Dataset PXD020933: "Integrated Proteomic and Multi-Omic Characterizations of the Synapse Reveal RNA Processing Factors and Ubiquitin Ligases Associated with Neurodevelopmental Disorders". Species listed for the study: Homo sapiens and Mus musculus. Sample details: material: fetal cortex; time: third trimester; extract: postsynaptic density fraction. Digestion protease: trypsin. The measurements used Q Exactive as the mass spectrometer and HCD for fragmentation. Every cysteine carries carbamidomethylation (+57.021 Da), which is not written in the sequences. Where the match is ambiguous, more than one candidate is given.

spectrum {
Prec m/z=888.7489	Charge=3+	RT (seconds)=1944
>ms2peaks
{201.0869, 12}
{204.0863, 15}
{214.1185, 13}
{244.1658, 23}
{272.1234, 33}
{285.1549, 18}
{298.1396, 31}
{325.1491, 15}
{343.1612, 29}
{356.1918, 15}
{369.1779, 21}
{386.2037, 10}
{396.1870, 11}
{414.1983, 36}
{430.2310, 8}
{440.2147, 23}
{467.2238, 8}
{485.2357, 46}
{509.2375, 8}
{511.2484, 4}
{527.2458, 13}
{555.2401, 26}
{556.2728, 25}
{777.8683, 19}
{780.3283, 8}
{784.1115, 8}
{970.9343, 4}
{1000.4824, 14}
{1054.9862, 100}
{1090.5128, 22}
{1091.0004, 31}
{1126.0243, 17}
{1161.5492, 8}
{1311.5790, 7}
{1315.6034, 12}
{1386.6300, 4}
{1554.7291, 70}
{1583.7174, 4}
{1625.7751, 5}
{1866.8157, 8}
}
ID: AAEAAAAPAES[Formyl]AAPAAGEEPSKEEGEPK
Conf.: very low, 35%
Annotation: 201.0869: internal AE | 214.1185: internal AAA | 244.1658: y2 | 272.1234: b3 | 285.1549: internal AAAA | 298.1396: internal PAE | 325.1491: b4-H2O | 343.1612: b4 | 369.1779: internal APAE | 386.2037: a5 | 396.1870: b5-H2O | 414.1983: b5 | 430.2310: y4 | 467.2238: b6-H2O | 485.2357: b6 | 555.2401: internal PAES[Formyl]AA | 556.2728: b7 | 777.8683: y15++ | 970.9343: y19++ | 1054.9862: y21++ | 1090.5128: y22++ | 1126.0243: y23++ | 1161.5492: y24++ | 1315.6034: y12 | 1386.6300: y13 | 1554.7291: y15 | 1625.7751: y16